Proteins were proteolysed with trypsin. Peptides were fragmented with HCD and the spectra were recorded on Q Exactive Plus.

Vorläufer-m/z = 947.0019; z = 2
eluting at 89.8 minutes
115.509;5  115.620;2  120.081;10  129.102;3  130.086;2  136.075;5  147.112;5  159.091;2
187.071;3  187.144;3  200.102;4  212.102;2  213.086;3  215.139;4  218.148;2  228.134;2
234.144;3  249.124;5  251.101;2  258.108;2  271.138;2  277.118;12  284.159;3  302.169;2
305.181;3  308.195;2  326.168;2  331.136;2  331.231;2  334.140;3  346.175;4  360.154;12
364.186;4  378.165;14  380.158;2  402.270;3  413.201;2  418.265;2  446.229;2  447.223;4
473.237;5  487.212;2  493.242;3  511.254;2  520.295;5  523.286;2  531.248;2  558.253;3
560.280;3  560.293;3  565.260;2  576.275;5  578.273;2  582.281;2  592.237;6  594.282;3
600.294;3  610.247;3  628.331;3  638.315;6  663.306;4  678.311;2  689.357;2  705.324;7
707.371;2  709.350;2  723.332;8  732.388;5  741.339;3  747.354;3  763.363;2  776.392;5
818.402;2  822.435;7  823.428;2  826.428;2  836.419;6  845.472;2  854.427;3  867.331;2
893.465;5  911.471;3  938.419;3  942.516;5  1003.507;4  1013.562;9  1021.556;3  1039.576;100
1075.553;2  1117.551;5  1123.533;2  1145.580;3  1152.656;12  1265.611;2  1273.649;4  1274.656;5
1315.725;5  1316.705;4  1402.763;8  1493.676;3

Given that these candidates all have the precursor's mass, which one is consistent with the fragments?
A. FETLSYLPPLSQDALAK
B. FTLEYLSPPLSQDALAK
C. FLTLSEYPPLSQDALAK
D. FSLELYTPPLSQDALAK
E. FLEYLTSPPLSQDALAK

FETLSYLPPLSQDALAK (A). Ion matches (b and y): 17 for A, 12 for B, 10 for C, 10 for D and 10 for E.

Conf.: very strong, 99%
Identified fragments: 120.081 is imm(F) | 129.102 is y1-H2O | 130.086 is y1-NH3 | 136.075 is imm(Y) | 147.112 is y1 | 187.071 is internal-DA | 187.144 is internal-TL-CO | 215.139 is internal-TL | 218.148 is y2 | 249.124 is a2 | 251.101 is internal-SY | 277.118 is b2 | 284.159 is internal-TLS-H2O | 302.169 is internal-TLS | 308.195 is internal-LPP | 331.231 is y3 | 346.175 is internal-LSY-H2O | 360.154 is b3-H2O | 364.186 is internal-LSY | 378.165 is b3 | 402.270 is y4 | 473.237 is b4-H2O | 520.295 is y10^2 | 523.286 is internal-PPLSQ | 578.273 is b5 | 628.331 is y6-NH3 | 638.315 is internal-PPLSQD | 723.332 is b6-H2O | 732.388 is y7 | 741.339 is b6 | 826.428 is a7 | 836.419 is b7-H2O | 845.472 is y8 | 854.427 is b7 | 942.516 is y9 | 1021.556 is y10-H2O | 1039.576 is y10 | 1152.656 is y11 | 1315.725 is y12 | 1402.763 is y13
Probably mixed in: LDTNGVYGSTQSENVGAAANILSGWADK, charge 3, m/z 946.79; its peaks: 576.275 is y5 | 600.294 is b6 | 663.306 is y6 | 763.363 is b7 | 776.392 is y7 | 1273.649 is y13